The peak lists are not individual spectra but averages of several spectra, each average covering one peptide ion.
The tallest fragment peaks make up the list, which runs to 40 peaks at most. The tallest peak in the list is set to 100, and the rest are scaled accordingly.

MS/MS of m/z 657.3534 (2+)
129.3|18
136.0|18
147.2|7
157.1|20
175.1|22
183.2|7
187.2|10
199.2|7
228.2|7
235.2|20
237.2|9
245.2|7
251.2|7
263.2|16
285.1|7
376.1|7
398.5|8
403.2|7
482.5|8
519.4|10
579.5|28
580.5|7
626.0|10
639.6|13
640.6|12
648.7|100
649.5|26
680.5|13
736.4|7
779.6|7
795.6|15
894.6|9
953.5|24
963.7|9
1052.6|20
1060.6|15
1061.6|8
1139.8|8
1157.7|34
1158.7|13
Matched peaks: 175.1 [y1 +R] | 519.4 [y5] | 779.6 [y7 +ME] | 963.7 [y9 +LA] | 1060.6 [y10 +P] | 1157.7 [y11 +P] | 579.5 [y11^2] | 795.6 [b7] | 398.5 [b7^2] | 894.6 [b8 +V] | 1052.6 [b10 +SA] | 1139.8 [b11 +S] | 157.1 [y1-H2O] | 245.2 [y2-NH3] | 403.2 [y4-NH3] | 237.2 [b2-NH3] | 129.3 [a1] | 953.5 [a9] | 648.7 [precursor-H2O^2] | 1061.6 [y10 M+1] | 1158.7 [y11 M+1]
Call: RPPLAMEVSASR (99%)
Matched intensity: 65% | Bond coverage: 8 of 11 | Stretches of unproven order: L4-A5, M6-E7, S9-A10

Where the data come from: Species of origin: Zea mays. Method used for fragmentation: HCD. Fragment m/z values are accurate only to about 0.5.